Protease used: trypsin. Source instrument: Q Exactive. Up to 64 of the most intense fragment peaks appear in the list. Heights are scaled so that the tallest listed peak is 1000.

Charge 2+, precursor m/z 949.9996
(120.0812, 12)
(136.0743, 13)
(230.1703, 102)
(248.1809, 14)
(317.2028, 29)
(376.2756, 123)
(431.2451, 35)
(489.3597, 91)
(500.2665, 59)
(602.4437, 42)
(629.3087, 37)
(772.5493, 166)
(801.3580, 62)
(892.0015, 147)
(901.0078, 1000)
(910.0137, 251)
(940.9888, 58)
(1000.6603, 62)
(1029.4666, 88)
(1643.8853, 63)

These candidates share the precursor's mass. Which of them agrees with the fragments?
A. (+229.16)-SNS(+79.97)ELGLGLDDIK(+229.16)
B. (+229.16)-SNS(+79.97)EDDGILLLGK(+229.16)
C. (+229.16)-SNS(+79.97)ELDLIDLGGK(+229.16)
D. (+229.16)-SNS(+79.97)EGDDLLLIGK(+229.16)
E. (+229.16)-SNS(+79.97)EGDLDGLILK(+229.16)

Choice E ((+229.16)-SNS(+79.97)EGDLDGLILK(+229.16)). Ion matches (b and y): 4 for A, 4 for B, 3 for C, 5 for D and 7 for E.

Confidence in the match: high
Fragment assignments:
mz,ion
230.1703,intact tag
317.2028,b1
376.2756,y1
431.2451,b2
489.3597,y2
500.2665,b3-H3PO4
602.4437,y3
629.3087,b4-H3PO4
772.5493,y5
801.3580,b6-H3PO4
901.0078,prec-H3PO4²⁺
940.9888,prec-H2O²⁺
1000.6603,y7
1029.4666,b8-H3PO4